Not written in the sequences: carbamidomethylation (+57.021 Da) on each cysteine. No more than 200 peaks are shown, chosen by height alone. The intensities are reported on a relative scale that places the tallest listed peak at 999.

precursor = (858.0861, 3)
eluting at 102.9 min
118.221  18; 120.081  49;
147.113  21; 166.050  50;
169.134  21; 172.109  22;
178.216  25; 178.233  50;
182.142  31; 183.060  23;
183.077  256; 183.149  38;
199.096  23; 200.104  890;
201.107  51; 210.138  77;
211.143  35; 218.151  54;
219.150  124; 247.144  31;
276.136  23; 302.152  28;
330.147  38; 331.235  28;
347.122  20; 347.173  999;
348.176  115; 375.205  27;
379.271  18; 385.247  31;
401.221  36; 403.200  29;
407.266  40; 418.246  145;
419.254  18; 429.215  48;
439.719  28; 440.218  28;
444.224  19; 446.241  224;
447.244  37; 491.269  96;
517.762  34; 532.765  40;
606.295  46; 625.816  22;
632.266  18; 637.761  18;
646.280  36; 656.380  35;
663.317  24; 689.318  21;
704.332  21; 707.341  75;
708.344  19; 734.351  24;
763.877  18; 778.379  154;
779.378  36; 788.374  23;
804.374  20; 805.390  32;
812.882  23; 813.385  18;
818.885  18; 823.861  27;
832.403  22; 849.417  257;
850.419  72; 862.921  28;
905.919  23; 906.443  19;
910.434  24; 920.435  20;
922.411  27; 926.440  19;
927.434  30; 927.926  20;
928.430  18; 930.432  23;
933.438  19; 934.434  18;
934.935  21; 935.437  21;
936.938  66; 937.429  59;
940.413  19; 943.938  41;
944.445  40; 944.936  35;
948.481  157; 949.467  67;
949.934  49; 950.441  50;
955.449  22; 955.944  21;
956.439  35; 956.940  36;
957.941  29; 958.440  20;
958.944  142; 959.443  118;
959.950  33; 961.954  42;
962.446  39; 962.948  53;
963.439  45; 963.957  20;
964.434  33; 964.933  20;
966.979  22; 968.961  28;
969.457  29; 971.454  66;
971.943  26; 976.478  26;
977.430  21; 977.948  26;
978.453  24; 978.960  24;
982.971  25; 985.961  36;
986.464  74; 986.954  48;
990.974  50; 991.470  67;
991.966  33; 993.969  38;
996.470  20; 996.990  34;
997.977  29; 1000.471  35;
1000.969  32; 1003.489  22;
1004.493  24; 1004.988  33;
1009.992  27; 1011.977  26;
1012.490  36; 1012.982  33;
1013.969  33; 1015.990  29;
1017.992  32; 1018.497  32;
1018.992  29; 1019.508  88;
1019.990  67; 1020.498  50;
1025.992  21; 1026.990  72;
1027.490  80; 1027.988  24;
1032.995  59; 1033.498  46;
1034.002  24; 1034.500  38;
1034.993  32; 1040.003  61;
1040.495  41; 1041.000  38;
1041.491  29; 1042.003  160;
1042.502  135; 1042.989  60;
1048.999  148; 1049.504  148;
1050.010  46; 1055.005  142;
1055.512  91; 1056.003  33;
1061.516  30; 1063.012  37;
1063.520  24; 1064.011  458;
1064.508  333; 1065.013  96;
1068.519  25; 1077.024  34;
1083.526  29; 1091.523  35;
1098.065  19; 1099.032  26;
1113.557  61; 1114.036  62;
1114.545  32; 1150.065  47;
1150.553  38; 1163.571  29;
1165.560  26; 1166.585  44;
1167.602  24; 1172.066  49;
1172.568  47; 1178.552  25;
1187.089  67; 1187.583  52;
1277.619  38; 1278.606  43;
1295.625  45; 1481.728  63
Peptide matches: unassigned
Measured neutral mass: 2571.236 Da

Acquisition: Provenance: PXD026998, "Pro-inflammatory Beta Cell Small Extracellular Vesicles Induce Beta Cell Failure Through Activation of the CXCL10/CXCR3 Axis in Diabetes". This one is from Mus musculus. Conditions of this sample: strain: MIN6; material: small extracellular vesicles from beta cells; treatment: pro-inflammatory cytokines. Protease used: trypsin. Mass spectrometer: Orbitrap Fusion Lumos. Fragmentation method: HCD.